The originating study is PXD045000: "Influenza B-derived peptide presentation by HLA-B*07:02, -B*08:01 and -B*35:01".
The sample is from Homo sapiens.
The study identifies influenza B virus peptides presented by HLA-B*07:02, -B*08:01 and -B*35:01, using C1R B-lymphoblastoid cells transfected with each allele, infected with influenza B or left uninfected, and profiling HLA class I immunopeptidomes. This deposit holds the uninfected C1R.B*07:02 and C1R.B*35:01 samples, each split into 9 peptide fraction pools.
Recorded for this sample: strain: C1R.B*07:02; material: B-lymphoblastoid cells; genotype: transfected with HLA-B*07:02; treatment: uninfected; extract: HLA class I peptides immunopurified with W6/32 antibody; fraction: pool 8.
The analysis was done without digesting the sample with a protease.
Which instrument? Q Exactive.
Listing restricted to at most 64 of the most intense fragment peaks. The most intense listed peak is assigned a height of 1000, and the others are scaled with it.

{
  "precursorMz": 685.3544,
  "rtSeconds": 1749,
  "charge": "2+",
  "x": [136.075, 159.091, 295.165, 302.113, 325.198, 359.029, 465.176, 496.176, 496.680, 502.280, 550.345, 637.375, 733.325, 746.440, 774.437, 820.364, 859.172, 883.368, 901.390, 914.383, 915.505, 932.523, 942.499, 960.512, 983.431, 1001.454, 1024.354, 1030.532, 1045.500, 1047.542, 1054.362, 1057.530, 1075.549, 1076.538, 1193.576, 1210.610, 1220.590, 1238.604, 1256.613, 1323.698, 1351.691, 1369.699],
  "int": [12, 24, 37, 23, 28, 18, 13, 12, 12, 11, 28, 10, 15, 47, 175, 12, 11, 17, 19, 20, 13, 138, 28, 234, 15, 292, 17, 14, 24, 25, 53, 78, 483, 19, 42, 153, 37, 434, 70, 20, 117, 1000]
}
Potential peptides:
#1 APRPKSHWDYL | very high, 99%
Chemical formula: C64H92N18O16
Mass error: +0.3 ppm
Intensity explained: 79%
Bond coverage: 7 of 10
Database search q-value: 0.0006
Order not shown by the fragments: A1-R3, P4-K5
Interpreted peaks: y2 at 295.17, y5 at 733.33, y6 at 820.36, y8 at 1045.50, b3 at 325.20, b5 at 550.35, b6 at 637.38, b7 at 774.44, b8 at 960.51, b9 at 1075.55, b10 at 1238.60, b8-H2O at 942.50, b9-H2O at 1057.53, b10-H2O at 1220.59, a7 at 746.44, a8 at 932.52, a9 at 1047.54, a10 at 1210.61, precursor at 1369.70, int WD at 302.11, int WDY at 465.18, immonium Y at 136.08, immonium W at 159.09